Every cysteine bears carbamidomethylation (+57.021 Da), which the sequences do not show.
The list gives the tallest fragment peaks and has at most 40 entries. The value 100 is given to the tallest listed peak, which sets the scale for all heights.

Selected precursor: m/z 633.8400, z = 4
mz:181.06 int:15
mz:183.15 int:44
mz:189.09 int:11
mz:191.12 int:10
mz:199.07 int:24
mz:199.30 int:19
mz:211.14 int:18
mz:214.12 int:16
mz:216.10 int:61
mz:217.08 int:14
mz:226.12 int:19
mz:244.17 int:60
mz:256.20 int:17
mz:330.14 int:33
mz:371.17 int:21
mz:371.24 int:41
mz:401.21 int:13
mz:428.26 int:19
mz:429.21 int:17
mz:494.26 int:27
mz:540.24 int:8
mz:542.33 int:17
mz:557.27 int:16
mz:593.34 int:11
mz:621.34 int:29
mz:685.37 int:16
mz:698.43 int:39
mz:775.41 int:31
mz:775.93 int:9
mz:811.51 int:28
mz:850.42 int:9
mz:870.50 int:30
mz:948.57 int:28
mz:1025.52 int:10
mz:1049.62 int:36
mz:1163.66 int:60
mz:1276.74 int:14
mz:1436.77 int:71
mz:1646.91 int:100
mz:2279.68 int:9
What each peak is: 542.33 (y5), 698.43 (y6), 811.51 (y7), 948.57 (y8), 1049.62 (y9), 1163.66 (y10), 1276.74 (y11), 1436.77 (y12), 1646.91 (y14), 216.10 (b2), 330.14 (b3), 429.21 (b4), 557.27 (b6), 199.07 (b2-17), 540.24 (b6-17), 401.21 (a4), 183.15 (int. PL-28), 189.09 (int. SE-28), 211.14 (int. PL), 214.12 (int. NV), 217.08 (int. SE), 371.17 (int. PLC)
Top hit: SQNVAGLSEPLCLNTHIRPNLAK
Posterior probability: 99%
Other possibilities: none found
Formula: C108H182N34O34S | Calculated monoisotopic mass: 2531.3278 Da | Precursor mass error: +1.2 ppm | Matched intensity: 64% | Backbone bonds with an ion: 13 of 22 | Species: Schistosoma mansoni | Measured neutral mass: 2531.331 Da | Stretches of unproven order: S1-Q2, A5-G6, L7-E9, P10-L11, P19-K23
Probably mixed in: RLTSYPGFQDQLPSYK, 3+, precursor 633.99. Ions: 371.24 (b3), 494.26 (y4), 621.34 (b5), 775.41 (b7), 850.42 (y7)

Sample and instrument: Sample origin: Schistosoma mansoni. Recorded for this sample: material: esophageal fragment; time: adult, 45 days after mouse infection. Protease: trypsin.